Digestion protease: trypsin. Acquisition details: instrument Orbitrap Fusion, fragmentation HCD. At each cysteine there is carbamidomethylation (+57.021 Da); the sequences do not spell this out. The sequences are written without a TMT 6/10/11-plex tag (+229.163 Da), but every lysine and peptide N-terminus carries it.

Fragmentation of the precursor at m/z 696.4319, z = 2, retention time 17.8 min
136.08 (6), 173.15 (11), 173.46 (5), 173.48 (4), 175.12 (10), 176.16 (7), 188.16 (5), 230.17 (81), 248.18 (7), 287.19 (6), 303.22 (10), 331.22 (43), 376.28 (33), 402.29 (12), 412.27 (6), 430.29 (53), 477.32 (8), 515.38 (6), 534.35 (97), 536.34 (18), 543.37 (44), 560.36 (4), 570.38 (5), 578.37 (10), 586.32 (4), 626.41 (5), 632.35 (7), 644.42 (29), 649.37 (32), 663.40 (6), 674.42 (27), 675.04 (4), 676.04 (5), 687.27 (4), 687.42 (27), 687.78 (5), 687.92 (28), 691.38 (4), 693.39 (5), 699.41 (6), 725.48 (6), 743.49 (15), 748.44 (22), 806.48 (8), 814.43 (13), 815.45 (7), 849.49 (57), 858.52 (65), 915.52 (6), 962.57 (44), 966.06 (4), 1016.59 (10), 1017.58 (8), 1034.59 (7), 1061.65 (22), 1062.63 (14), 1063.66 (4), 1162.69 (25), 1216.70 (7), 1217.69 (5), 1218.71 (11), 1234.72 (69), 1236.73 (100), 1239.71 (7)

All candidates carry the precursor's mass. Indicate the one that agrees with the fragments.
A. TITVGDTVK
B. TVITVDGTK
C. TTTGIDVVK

B
Ion types: b and y; matched: 6 for A, 15 for B and 4 for C.

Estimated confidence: 99%
Peaks accounted for: y1 = 376.28 | y2 = 477.32 | y3 = 534.35 | y4 = 649.37 | y5 = 748.44 | y6 = 849.49 | y7 = 962.57 | y8 = 1061.65 | b1 = 331.22 | b2 = 430.29 | b3 = 543.37 | b4 = 644.42 | b5 = 743.49 | b6 = 858.52 | b8 = 1016.59 | y4-17 = 632.35 | b2-18 = 412.27 | b4-18 = 626.41 | b5-18 = 725.48 | a1 = 303.22 | a2 = 402.29 | a3 = 515.38 | precursor-18^2 = 687.42 | precursor-17^2 = 687.92 | whole tag = 230.17